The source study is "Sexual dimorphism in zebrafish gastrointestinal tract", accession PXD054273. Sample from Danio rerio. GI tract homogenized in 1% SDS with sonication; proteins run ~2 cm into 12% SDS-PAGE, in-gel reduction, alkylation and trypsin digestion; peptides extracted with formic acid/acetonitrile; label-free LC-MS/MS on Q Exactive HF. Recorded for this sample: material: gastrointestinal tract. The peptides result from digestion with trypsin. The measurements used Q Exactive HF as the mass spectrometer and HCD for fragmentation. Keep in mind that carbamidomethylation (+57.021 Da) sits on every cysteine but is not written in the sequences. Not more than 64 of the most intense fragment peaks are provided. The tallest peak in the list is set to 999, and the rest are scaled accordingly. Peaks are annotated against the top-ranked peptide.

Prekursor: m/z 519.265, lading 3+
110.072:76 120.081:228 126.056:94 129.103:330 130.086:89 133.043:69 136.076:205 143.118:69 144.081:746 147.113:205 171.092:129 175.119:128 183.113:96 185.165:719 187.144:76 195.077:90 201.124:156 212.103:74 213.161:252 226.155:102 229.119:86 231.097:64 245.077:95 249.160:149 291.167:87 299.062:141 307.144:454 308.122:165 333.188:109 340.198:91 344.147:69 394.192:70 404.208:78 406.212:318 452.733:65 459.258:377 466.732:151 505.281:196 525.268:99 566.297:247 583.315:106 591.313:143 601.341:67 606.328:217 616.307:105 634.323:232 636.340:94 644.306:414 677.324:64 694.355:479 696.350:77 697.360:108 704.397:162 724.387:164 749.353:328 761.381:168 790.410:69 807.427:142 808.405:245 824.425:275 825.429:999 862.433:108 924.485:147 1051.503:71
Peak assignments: 129.103 y1-H2O, 130.086 y1-NH3, 133.043 Imm-C(cam), 147.113 y1, 226.155 b2, 307.144 y2, 340.198 b3, 344.147 internal-DEV, 406.212 y3, 452.733 b8-H2O++, 505.281 y4, 566.297 b5, 616.307 y5-H2O, 634.323 y5, 677.324 b6-NH3, 694.355 b6, 749.353 y6, 790.410 b7-NH3, 862.433 y7, 1051.503 b9
Likeliest peptide: KPNPEQLDEVVCK
Confidence in the match: firm, 99%
Elemental formula: C66H110N18O23S | Intensity explained: 31% | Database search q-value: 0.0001 | Species: Danio rerio | Measured neutral mass: 1554.773 Da | Stretches of unproven order: K1-P2, P4-E5